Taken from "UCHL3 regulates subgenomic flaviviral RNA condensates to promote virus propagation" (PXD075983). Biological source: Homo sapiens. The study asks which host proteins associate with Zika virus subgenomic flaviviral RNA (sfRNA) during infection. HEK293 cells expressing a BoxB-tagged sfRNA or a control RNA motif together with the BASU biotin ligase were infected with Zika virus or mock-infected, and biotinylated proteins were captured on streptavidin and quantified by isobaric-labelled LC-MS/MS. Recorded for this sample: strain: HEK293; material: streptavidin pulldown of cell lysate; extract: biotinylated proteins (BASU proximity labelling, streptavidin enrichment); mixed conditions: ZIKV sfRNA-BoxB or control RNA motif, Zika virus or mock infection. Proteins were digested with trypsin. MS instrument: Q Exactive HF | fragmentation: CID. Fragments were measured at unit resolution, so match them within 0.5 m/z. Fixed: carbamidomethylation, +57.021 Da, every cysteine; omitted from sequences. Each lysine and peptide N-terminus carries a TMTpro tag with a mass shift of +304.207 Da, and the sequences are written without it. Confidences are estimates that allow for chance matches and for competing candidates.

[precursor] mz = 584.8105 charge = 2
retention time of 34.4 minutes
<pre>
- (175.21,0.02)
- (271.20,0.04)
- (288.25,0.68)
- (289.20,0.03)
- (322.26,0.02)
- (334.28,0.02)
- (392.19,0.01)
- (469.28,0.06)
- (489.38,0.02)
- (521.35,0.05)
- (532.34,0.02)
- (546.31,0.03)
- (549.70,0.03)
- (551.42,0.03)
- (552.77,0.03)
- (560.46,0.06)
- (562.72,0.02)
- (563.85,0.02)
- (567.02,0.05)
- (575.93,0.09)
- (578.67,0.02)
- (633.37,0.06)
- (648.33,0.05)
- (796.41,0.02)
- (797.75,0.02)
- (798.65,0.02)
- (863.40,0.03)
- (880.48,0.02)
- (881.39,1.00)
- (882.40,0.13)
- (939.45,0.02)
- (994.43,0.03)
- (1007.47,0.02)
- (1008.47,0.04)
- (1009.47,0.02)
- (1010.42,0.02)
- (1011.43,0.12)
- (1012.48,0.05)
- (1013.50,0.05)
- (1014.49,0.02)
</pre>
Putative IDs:
  SESGTDLR (0.90)
Modifications: only the fixed ones
Elemental formula: C41[13C]7H82N12[15N]2O19
Mass error: +0.7 ppm
Measured neutral mass: 1167.606 Da
Fragment ions: 175.21 -> y1 | 288.25 -> y2 | 648.33 -> y6 | 521.35 -> b2 | 881.39 -> b6 | 994.43 -> b7 | 271.20 -> y2-NH3 | 863.40 -> b6-H2O | 575.93 -> prec-H2O(2+) | 882.40 -> b6 iso1